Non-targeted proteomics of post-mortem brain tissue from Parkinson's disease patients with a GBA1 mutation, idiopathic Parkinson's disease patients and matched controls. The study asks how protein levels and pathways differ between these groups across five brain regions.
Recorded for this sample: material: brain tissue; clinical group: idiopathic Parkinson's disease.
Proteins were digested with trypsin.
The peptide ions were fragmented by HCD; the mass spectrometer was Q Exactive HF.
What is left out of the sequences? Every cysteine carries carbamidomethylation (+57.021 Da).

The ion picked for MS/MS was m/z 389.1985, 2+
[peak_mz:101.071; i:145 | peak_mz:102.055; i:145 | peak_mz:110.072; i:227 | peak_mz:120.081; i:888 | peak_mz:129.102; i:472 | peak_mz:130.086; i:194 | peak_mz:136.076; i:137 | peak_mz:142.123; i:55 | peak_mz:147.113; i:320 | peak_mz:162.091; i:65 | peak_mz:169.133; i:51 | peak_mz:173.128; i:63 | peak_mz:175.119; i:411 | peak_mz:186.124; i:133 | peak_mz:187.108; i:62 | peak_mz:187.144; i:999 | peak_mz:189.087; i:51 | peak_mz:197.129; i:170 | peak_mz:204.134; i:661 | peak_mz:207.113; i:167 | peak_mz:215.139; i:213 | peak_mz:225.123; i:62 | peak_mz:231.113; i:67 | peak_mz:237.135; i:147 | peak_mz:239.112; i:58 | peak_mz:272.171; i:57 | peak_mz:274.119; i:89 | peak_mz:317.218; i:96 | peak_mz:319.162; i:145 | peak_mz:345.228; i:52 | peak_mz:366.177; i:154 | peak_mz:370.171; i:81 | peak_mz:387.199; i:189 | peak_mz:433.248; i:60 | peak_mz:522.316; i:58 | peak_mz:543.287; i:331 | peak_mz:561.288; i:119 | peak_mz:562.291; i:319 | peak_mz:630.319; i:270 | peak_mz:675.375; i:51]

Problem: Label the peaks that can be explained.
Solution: {"y1+ +R": 175.119, "y3+ +PD": 387.199, "y5+ +GV": 543.287, "y6+ +S": 630.319, "y3-NH3+": 370.171, "b3-H2O+": 274.119, "a2+": 207.113, "imm(F)": 120.081}

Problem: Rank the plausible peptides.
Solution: FSGVPDR (0.99)

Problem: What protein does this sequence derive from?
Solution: Probable non-functional immunoglobulin kappa variable 2D-24 (IGKV2D-24, A0A075B6R9), residues 80 to 86; it is shared, with other genes numbering 4.

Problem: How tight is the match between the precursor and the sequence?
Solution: Using the theoretical m/z of 389.1981, one obtains an error of +1.0 ppm.

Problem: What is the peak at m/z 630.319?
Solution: Identity of m/z 630.319: y6+ - the last 6 residues (SGVPDR), charge 1+.

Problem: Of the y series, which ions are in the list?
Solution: y1, y3, y5 and y6.